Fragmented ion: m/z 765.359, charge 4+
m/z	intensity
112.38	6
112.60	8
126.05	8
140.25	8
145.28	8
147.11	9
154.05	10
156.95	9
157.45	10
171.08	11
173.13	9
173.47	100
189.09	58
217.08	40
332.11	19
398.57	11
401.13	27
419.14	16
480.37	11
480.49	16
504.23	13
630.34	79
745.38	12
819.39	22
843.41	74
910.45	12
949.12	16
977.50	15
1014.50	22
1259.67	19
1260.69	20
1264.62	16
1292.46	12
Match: SEDSIAGSGVEHSTPDTEPGKEESWVSIK - 90%
Formula: C129H200N34O52
Theoretical neutral mass: 3057.4051 Da
Share of listed intensity explained: 43%
Cleavages seen: 8 of 28
Protein match: A-kinase anchor protein 12 (AKAP12, Q02952)
Residues: 780-808
Explained peaks:
- 147.11: y1+
- 189.09: a2+
- 217.08: b2+
- 332.11: b3+
- 401.13: b4-H2O+
- 419.14: b4+
- 630.34: y11++
- 745.38: y13++
- 819.39: y23+++
- 977.50: y8+
- 1259.67: y11+

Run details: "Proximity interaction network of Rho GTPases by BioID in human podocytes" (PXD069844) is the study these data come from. The sample analysed here came from Homo sapiens. Experimental condition: material: immortalized podocytes, streptavidin pulldown. Proteolysis: trypsin. Mass spectrometer used: Orbitrap Fusion.